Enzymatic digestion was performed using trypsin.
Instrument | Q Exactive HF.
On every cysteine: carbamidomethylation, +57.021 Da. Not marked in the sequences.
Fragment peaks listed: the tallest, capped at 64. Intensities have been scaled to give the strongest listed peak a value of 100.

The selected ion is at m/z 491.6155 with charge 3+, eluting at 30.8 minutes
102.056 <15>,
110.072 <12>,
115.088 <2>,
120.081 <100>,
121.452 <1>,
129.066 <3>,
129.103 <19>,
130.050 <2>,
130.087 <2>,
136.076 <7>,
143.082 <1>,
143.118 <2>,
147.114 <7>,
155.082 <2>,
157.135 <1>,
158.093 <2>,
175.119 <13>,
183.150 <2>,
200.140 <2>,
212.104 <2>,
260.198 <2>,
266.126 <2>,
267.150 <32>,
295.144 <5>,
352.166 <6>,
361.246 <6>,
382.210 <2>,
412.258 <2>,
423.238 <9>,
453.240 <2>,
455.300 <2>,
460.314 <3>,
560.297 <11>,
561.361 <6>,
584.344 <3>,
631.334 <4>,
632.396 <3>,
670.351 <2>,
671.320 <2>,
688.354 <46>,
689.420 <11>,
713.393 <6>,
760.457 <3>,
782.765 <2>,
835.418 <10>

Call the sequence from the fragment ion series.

Precursor m/z = 491.6155, charge = 3+, neutral mass = 1471.825 Da.

y ladder from the C-terminus, baseline water + proton = 19.018:
y1 147.114: +128.096 = K
y2 260.198: +113.084 = L/I
y3 361.246: +101.048 = T
y4 460.314: +99.068 = V
y5 561.361: +101.047 = T
y6 632.396: +71.035 = A
y7 689.420: +57.024 = G
y8 760.457: +71.037 = A
Step from the last y ion to MH+: 712.37 = unidentified residues

b series (read from the N-terminus; start 1.007, a proton):
b2 200.140: +199.133 = possibly A + K (order not shown)
b? 455.300: +255.160 = possibly R + V (order not shown)
b? 584.344: +129.044 = E
b? 713.393: +129.049 = E

Reading, N- to C-terminus: [199.133][255.160]EEAGATVTLK (unresolved stretches are given as masses). Leu and Ile weigh the same, so both are written L.

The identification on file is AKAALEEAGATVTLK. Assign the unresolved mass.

AK accounts for the 199.133 gap (calc. 199.132).
AAL accounts for the 255.160 gap (calc. 255.158).
Its calculated mass is 1471.825 Da, and the precursor gives 1471.825.

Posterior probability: 99%
What each peak is: 102.056 -> immonium E, 129.103 -> y1-H2O, 130.087 -> y1-NH3, 147.114 -> y1, 200.140 -> b2, 260.198 -> y2, 361.246 -> y3, 455.300 -> b5, 460.314 -> y4, 561.361 -> y5, 584.344 -> b6, 632.396 -> y6, 689.420 -> y7, 713.393 -> b7, 760.457 -> y8
Probably co-isolated: FFGAHTFR, 2+, precursor 491.75. Ions: 175.119 -> y1, 295.144 -> b2, 352.166 -> b3, 423.238 -> y3, 560.297 -> y4, 631.334 -> y5, 688.354 -> y6, 835.418 -> y7